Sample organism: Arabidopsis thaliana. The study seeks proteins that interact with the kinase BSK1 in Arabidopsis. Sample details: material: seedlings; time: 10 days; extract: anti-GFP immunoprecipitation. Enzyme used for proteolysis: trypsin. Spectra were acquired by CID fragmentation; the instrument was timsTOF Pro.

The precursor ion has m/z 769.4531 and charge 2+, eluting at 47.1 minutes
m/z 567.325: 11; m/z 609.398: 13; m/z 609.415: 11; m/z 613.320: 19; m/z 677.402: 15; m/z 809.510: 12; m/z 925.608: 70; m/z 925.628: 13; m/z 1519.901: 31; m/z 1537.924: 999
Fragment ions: 613.320 is b6; 677.402 is y12 2+; 809.510 is y7-NH3; 925.608 is y8
Top hit: ALLEADVSLPVVRR
Confidence: 0.60
Other possibilities: -